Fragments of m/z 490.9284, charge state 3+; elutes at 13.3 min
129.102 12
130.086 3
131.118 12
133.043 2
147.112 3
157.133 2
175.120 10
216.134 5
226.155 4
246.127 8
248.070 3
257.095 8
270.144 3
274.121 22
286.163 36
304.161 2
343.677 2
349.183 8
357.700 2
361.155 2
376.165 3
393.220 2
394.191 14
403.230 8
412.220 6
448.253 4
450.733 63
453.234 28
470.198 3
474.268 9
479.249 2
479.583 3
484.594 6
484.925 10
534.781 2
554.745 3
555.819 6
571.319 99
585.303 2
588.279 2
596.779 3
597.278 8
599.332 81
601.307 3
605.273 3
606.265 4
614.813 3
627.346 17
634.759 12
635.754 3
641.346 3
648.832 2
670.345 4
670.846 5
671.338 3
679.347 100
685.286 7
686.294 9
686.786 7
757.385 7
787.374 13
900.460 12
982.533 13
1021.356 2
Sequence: IC[+57.0215]SKPKADPAVER [99%]
PTMs: carbamidomethylation on C2
Chemical formula: C62H107N19O20S
Monoisotopic mass: 1469.7660 Da
Precursor mass error: -1.8 ppm
Intensity explained: 75%
Bond coverage: 11 of 12
Order taken from the database: P5-K6
Fragment annotation: 175.120 y1 +R; 304.161 y2 +E; 403.230 y3 +V; 474.268 y4 +A; 571.319 y5 +P; 286.163 y5 2+; 343.677 y6 2+ +D; 757.385 y7 +A; 982.533 y9 +PK; 555.819 y10 2+ +K; 599.332 y11 2+ +S; 679.347 y12 2+ +C[+57.0215]; 453.234 y12 3+; 274.121 b2 +IC[+57.0215]; 361.155 b3 +S; 357.700 b6 2+ +KPK; 393.220 b7 2+ +A; 900.460 b8 +D; 450.733 b8 2+; 534.781 b10 2+ +PA; 648.832 b12 2+ +VE; 670.345 y12-H2O 2+; 246.127 a2; 484.925 prec-H2O 3+; 216.134 int SK; 226.155 int KP; 248.070 int C[+57.0215]S; 376.165 int C[+57.0215]SK; 412.220 int PKAD; 133.043 imm C(cam); 670.846 y12-H2O 2+ iso1

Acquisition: The fragmentation method was HCD. The peptides are synthetic standards.